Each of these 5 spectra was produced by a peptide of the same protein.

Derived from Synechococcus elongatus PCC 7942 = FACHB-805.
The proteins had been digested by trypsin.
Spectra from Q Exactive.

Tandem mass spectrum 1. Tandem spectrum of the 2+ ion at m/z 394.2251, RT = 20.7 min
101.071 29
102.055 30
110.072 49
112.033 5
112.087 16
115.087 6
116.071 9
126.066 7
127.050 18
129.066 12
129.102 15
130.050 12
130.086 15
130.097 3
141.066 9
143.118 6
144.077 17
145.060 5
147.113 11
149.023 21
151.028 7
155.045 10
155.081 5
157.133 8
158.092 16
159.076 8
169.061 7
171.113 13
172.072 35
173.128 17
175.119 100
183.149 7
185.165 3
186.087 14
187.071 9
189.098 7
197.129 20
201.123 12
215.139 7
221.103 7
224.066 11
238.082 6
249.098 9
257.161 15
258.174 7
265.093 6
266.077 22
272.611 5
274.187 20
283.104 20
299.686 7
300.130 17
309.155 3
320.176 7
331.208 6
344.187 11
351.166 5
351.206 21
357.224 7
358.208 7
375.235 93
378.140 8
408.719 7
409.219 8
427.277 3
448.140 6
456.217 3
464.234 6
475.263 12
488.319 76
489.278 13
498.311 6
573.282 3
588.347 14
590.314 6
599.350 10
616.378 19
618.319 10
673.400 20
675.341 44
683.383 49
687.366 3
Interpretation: NGQITVR 0.99
Fragment ions: {"175.12": "y1", "375.24": "y3", "488.32": "y4", "172.07": "b2", "101.07": "imm Q", "274.19": "y2", "283.10": "b3-NH3", "673.40": "y6", "616.38": "y5", "300.13": "b3", "144.08": "a2", "158.09": "y1-NH3", "112.09": "imm R-NH3", "257.16": "y2-NH3", "599.35": "y5-NH3", "155.05": "b2-NH3", "358.21": "y3-NH3", "299.69": "y5-H2O 2+", "357.22": "y3-H2O"}

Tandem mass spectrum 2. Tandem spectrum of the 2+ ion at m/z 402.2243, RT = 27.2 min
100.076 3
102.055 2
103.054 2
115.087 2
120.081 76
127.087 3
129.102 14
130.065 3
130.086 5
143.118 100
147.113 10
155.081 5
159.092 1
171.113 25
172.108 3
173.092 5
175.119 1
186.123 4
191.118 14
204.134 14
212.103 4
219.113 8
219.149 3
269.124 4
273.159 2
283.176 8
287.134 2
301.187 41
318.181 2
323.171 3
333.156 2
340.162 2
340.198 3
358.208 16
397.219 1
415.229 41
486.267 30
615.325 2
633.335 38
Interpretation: AVFAGGPGK 0.99
Fragment ions: {"143.12": "a2", "120.08": "imm F", "301.19": "y3", "415.23": "y5", "633.34": "y7", "486.27": "y6", "171.11": "b2", "358.21": "y4", "191.12": "int FA-CO", "129.10": "y1-H2O", "204.13": "y2", "147.11": "y1", "283.18": "y3-H2O", "219.11": "int FA", "155.08": "int GP", "130.09": "y1-NH3", "186.12": "y2-H2O", "212.10": "int GGP", "269.12": "int GGPG", "340.20": "y4-H2O", "127.09": "int GP-CO", "318.18": "b3", "333.16": "int FAGG"}

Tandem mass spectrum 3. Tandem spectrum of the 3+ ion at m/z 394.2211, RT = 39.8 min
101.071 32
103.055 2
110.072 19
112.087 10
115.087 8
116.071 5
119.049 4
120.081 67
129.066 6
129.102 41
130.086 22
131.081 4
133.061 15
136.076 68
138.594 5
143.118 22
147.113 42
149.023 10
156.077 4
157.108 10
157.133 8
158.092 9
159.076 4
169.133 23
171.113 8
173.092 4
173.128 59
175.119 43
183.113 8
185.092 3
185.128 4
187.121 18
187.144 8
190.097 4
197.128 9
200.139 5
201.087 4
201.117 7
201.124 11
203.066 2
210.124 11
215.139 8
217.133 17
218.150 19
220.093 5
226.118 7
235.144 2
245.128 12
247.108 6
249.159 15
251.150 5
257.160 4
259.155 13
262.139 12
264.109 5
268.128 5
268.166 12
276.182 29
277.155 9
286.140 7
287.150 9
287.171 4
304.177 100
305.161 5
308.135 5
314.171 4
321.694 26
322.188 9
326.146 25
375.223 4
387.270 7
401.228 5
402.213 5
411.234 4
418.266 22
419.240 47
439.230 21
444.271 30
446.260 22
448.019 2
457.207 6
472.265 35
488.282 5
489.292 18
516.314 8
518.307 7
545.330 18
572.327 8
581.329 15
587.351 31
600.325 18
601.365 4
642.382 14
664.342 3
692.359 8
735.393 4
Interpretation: RFPAQYLSAK 0.99
Fragment ions: {"304.18": "b2", "136.08": "imm Y", "120.08": "imm F", "147.11": "y1", "129.10": "y1-H2O", "472.27": "b4", "101.07": "imm Q", "444.27": "a4", "276.18": "a2", "130.09": "y1-NH3", "418.27": "y4", "218.15": "y2", "600.33": "b5", "581.33": "y5", "201.12": "y2-NH3", "112.09": "imm R-NH3", "287.15": "b2-NH3", "572.33": "a5", "692.36": "y6-NH3", "201.12": "b3 2+", "200.14": "y2-H2O", "401.23": "b3", "287.17": "y3-H2O"}

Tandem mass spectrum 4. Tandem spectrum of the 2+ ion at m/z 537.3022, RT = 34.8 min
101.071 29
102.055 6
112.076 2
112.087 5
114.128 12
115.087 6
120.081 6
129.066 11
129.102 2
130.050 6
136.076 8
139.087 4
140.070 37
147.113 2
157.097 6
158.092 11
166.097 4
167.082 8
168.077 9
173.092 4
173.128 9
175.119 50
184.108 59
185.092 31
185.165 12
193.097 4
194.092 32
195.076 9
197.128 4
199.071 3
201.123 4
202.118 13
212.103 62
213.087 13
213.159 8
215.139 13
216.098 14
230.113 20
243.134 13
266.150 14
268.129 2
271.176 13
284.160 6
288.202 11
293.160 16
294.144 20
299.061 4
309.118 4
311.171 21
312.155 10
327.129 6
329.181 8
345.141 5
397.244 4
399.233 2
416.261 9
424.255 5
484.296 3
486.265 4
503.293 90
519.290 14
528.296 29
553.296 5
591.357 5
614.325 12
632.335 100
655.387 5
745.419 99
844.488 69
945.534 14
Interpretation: QTVLESQLR 0.99
Fragment ions: {"632.34": "y5", "745.42": "y6", "503.29": "y4", "844.49": "y7", "212.10": "b2-H2O", "175.12": "y1", "101.07": "a1", "528.30": "parent-H2O 2+", "311.17": "b3-H2O", "230.11": "b2", "945.53": "y8", "216.10": "int SQ", "243.13": "int LE", "271.18": "y2-NH3", "215.14": "int LE-CO", "213.09": "b2-NH3", "202.12": "a2", "185.17": "int VL-CO", "614.33": "y5-H2O", "288.20": "y2", "158.09": "y1-NH3", "312.16": "b3-NH3", "173.13": "int TV-CO", "416.26": "y3", "213.16": "int VL", "329.18": "b3", "102.06": "imm E", "327.13": "int ESQ-H2O", "112.09": "imm R-NH3", "553.30": "b5-H2O", "424.26": "b4-H2O", "345.14": "int ESQ", "201.12": "int TV", "486.27": "y4-NH3", "399.23": "y3-NH3"}

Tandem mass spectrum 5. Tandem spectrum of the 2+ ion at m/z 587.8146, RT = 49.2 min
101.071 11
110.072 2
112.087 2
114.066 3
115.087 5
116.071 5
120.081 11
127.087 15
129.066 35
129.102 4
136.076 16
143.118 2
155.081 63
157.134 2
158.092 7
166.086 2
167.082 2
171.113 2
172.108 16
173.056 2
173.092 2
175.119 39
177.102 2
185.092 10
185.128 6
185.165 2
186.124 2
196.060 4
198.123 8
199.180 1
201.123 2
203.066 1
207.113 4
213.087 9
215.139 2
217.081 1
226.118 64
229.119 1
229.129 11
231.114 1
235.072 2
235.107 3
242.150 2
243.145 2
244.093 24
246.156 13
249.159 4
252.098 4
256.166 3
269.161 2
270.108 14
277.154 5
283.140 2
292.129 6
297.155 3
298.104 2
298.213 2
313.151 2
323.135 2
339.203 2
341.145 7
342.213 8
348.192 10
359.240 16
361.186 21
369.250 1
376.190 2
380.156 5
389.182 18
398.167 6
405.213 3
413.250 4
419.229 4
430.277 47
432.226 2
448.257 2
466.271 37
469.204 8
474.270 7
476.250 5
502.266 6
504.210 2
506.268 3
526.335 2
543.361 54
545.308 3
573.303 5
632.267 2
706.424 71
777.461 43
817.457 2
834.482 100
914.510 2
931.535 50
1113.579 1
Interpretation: AGDPGAYLALAR 0.99
Fragment ions: {"834.48": "y8", "706.42": "y6", "226.12": "int PGA", "155.08": "int PG", "543.36": "y5", "931.54": "y9", "430.28": "y4", "777.46": "y7", "175.12": "y1", "466.27": "y9 2+", "129.07": "b2", "244.09": "b3", "389.18": "int PGAY", "359.24": "y3", "136.08": "imm Y", "127.09": "int PG-CO", "270.11": "int GDP", "246.16": "y2", "229.13": "y2-NH3", "101.07": "a2", "185.09": "int DP-CO", "348.19": "int AYL", "213.09": "int DP", "469.20": "b6", "342.21": "y3-NH3", "158.09": "y1-NH3", "341.15": "b4", "185.13": "int LA", "502.27": "int PGAYL", "398.17": "b5", "292.13": "int GAY", "573.30": "int PGAYLA", "380.16": "b5-H2O", "277.15": "int YL", "413.25": "y4-NH3", "207.11": "int AY-CO", "249.16": "int YL-CO", "419.23": "int AYLA", "235.11": "int AY", "405.21": "int GAYL", "256.17": "int ALA", "112.09": "imm R-NH3", "298.21": "int LAL", "157.13": "int LA-CO", "526.34": "y5-NH3", "313.15": "a4", "323.14": "b4-H2O", "632.27": "b7", "173.06": "int GD", "817.46": "y8-NH3", "914.51": "y9-NH3", "369.25": "int LALA"}

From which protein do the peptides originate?
Phycobilisome rod-core linker polypeptide (Synpcc7942_2030, Q31LK9).

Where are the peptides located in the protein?
QTVLESQLR (63-71), NGQITVR (72-78), AVFAGGPGK (194-202), RFPAQYLSAK (203-212), AGDPGAYLALAR (213-224).

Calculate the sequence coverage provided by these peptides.
The sequence coverage is 47 of 250 residues, equal to 19%.